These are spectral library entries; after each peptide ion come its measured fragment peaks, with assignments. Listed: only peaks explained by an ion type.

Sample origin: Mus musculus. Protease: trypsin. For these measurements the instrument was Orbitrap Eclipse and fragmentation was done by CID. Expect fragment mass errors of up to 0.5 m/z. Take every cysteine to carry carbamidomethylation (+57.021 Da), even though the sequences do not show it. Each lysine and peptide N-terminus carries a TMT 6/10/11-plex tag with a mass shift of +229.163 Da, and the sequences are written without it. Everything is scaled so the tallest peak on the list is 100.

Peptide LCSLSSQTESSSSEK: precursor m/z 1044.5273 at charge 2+
343.3  25 b_1
376.3  44 y_1
377.3  13 y_1 isotope
503.3  35 b_2
505.2  16 y_2
562.3  16 a_3
590.3  53 b_3
592.2  30 y_3
675.3  30 a_4
679.4  37 y_4
680.4  14 y_4 isotope
703.4  49 b_4
766.3  38 y_5
767.4  24 y_5 isotope
790.3  61 b_5
791.4  35 b_5 isotope
853.3  100 y_6
854.3  47 y_6 isotope
859.4  11 b_6-H2O
982.4  44 y_7
983.5  28 y_7 isotope
987.5  21 b_7-H2O
988.5  16 b_7-H2O isotope
1005.4  40 b_7
1083.4  48 y_8
1106.4  17 b_8
1211.4  19 y_9
1235.6  44 b_9
1298.6  43 y_10
1368.6  21 y_11-NH3
1385.6  35 y_11
1498.7  13 y_12
1585.6  17 y_13
1712.6  12 b_14
Probability: 0.99

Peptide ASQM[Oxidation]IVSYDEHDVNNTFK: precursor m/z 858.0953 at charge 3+
376.4  18 y_1
523.2  16 y_2
524.2  7 y_2 isotope
602.4  29 y_8^2+
624.4  20 y_3
666.7  18 y_9^2+
721.4  10 y_4-NH3
738.3  27 y_4
811.5  100 b_12^2+
834.4  13 y_5-H2O
835.4  26 y_5-NH3
875.6  16 b_6
917.8  14 b_14^2+
951.5  29 y_6
1025.5  11 b_16^2+
1066.5  36 y_7
1067.7  12 y_7 isotope
1240.5  27 b_9
1241.5  11 b_9 isotope
1369.5  19 b_10
1370.6  8 b_10 isotope
Probability: 0.99

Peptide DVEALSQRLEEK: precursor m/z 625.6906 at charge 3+
345.1  27 b_1
376.2  51 y_1
377.3  10 y_1 isotope
444.1  22 b_2
505.3  70 y_2
506.4  20 y_2 isotope
565.1  63 b_8^2+
573.2  69 b_3
574.3  17 b_3 isotope
616.6  26 y_8^2+
617.3  55 y_3-NH3
620.0  55 precursor-H2O^3+
634.2  29 y_3
644.2  29 b_4
645.2  13 b_4 isotope
652.2  100 y_9^2+
686.0  57 b_10^2+
747.4  40 y_4
750.7  53 b_11^2+
766.1  86 y_11^2+
844.5  15 b_6
Probability: 0.98

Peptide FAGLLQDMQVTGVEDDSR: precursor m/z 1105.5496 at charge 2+
377.2  12 b_1 or y_3
505.2  17 b_3
618.3  24 b_4
731.4  19 b_5
777.3  14 y_7
859.3  18 b_6
878.4  22 y_8
974.6  100 b_7
977.3  12 y_9
1087.4  62 b_8-H2O
1233.5  22 b_9
1236.4  58 y_11
1237.6  15 y_11 isotope
1351.4  19 y_12
1479.6  20 y_13
1592.7  19 y_14
1762.6  13 y_16
1833.8  29 y_17
Probability: 0.99

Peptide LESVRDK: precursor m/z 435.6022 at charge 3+
343.2  5 b_1
373.7  3 y_4^2+
376.2  26 y_1
377.3  8 y_1 isotope
407.7  17 b_5^2+
417.2  100 y_5^2+
429.6  33 precursor-H2O^3+
465.3  25 b_6^2+
472.3  25 b_2
481.8  9 y_6^2+
491.3  27 y_2
492.4  2 y_2 isotope
541.2  7 b_3-H2O
559.3  25 b_3
560.1  2 b_3 isotope
658.4  9 b_4
659.3  2 b_4 isotope
Probability: 0.99